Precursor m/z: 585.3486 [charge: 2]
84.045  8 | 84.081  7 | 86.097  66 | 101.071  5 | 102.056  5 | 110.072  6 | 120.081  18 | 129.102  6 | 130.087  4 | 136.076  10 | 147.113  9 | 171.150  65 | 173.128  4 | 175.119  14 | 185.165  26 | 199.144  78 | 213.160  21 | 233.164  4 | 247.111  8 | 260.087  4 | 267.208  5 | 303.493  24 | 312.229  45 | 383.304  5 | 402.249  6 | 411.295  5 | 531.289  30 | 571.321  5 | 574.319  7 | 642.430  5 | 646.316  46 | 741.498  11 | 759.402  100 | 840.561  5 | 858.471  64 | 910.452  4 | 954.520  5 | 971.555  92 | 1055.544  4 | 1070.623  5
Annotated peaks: y1 (175.119), y3 (402.249), y4 (531.289), y5 (646.316), y6 (759.402), y7 (858.471), y8 (971.555), y9 (1070.623), b2 (199.144), b3 (312.229), b4 (411.295), y8-NH3 (954.520), a2 (171.150), a4 (383.304), internal VL-CO (185.165), internal VL (213.160), Imm-E-H2O (84.045), Imm-L/I (86.097), Imm-E (102.056)
Ranking:
* VVLVIDELNR	near certain
Chemical formula: C52H92N14O16; Calculated monoisotopic mass: 1168.6816 Da; Share of listed intensity explained: 81%; Bonds covered: 8 of 9; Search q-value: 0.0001; Organism: Drosophila melanogaster; Order not fixed by the main ion series: L8-N9

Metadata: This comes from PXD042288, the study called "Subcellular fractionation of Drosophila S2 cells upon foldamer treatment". Sample organism: Drosophila melanogaster. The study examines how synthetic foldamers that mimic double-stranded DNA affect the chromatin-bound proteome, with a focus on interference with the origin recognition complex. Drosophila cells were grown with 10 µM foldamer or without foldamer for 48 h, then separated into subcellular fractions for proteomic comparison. Recorded for this sample: material: cultured cells; medium: Schneider's Drosophila medium; time: 48 h. Proteins were digested with trypsin. MS instrument: Q Exactive HF | fragmentation: HCD.